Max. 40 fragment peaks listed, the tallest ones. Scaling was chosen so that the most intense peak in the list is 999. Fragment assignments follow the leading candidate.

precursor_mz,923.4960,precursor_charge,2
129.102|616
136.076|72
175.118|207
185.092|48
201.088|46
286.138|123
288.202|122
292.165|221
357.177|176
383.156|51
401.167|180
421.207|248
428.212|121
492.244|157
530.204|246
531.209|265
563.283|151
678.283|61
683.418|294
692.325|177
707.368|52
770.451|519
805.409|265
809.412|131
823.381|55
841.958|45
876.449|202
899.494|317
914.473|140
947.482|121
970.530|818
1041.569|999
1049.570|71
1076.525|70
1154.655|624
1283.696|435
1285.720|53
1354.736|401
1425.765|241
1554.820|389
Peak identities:
| m/z | ion |
|---|---|
| 175.118 | y1 +R |
| 288.202 | y2 +L |
| 683.418 | y6 |
| 770.451 | y7 +S |
| 899.494 | y8 +E |
| 970.530 | y9 +A |
| 1041.569 | y10 +A |
| 1154.655 | y11 +L |
| 1283.696 | y12 +E |
| 1354.736 | y13 +A |
| 1425.765 | y14 +A |
| 1554.820 | y15 +E |
| 841.958 | y16²⁺ +K |
| 292.165 | b2 +YK |
| 421.207 | b3 +E |
| 492.244 | b4 +A |
| 563.283 | b5 +A |
| 692.325 | b6 +E |
| 805.409 | b7 +L |
| 876.449 | b8 +A |
| 947.482 | b9 +A |
| 1076.525 | b10 +E |
| 185.092 | int SP |
| 201.088 | int EA |
| 401.167 | int EAAE |
| 136.076 | immonium Y |
Peptide matches: {"YKEAAELAAESPQGILR": "45%", "YKEAAELAAESPQGLLR": "45%"}
Leucine and isoleucine cannot be told apart here.

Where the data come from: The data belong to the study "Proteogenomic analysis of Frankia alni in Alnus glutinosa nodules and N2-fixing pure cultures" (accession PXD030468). Proteogenomic comparison of the nitrogen-fixing actinobacterium Frankia alni in symbiosis (Alnus glutinosa root nodules, 21 days after inoculation) with nitrogen-replete pure cultures grown on propionate and ammonium. Proteins were quantified by spectral counting to find those more or less abundant in nodules. Sample conditions: organism: Frankia alni; strain: ACN14a. Enzymatic digestion was performed using trypsin. Instrument | Q Exactive HF.